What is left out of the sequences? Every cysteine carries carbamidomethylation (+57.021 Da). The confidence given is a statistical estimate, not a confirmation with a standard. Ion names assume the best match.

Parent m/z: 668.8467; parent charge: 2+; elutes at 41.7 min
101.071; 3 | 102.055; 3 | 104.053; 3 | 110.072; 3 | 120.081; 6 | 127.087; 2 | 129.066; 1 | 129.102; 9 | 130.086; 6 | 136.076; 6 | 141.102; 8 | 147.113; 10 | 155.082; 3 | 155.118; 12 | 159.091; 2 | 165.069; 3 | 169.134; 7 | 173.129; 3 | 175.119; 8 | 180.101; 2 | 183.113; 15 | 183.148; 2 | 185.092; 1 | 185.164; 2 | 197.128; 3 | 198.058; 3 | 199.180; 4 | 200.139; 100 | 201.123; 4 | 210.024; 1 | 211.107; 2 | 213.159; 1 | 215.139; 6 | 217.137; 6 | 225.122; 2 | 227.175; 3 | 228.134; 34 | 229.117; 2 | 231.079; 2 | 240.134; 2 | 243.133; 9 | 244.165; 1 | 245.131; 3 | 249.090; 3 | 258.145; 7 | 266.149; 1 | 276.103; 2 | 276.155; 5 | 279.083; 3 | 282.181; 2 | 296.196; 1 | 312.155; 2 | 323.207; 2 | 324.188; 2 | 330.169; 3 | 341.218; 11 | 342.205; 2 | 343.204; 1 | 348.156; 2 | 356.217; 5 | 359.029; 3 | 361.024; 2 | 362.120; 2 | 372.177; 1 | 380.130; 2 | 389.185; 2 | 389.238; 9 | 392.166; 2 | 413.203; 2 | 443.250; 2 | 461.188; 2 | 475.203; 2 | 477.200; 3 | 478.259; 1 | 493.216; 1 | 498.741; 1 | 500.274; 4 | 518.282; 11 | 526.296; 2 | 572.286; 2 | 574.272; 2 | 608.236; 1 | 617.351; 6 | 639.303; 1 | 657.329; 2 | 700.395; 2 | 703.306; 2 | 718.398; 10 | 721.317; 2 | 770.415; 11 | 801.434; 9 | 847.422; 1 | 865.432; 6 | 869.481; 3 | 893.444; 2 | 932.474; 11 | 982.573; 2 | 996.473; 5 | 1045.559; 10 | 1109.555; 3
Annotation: 147.113 [y1+ +K], 276.155 [y2+ +E], 389.238 [y3+ +L], 518.282 [y4+ +E], 617.351 [y5+ +V], 718.398 [y6+ +T], 865.432 [y7+ +M[Oxidation]], 996.473 [y8+ +M], 498.741 [y8++], 1109.555 [y9+ +L], 228.134 [b2+ +NI], 341.218 [b3+ +L], 129.102 [y1-H2O+], 130.086 [y1-NH3+], 258.145 [y2-H2O+], 500.274 [y4-H2O+], 801.434 [y7-CH4SO+], 847.422 [y7-H2O+], 932.474 [y8-CH4SO+], 1045.559 [y9-CH4SO+], 211.107 [b2-NH3+], 323.207 [b3-H2O+], 324.188 [b3-NH3+], 200.139 [a2+], 173.129 [int TV-CO], 183.113 [int TV-H2O], 199.180 [int IL-CO], 201.123 [int TV], 215.139 [int EL-CO], 217.137 [int LM-CO], 225.122 [int EL-H2O], 227.175 [int IL], 229.117 [int VE], 231.079 [int M[Oxidation]T-H2O], 243.133 [int EL], 245.131 [int LM], 249.090 [int M[Oxidation]T], 279.083 [int MM[Oxidation]], 342.205 [int VEL], 348.156 [int M[Oxidation]TV], 362.120 [int MM[Oxidation]T-H2O], 372.177 [int ELE], 380.130 [int MM[Oxidation]T], 392.166 [int LMM[Oxidation]], 443.250 [int TVEL], 477.200 [int M[Oxidation]TVE], 493.216 [int LMM[Oxidation]T], 102.055 [Imm-E], 104.053 [Imm-M]
Sequence: NILMM[Oxidation]TVELEK (0.99)
Matched intensity: 71%
Bond coverage: 9 of 10
Residues whose order the peaks leave open: N1-I2

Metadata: The analysed material came from Homo sapiens. Experimental condition: material: ejaculated spermatozoa. Proteins were cut into peptides with trypsin. Fragmentation was done with HCD.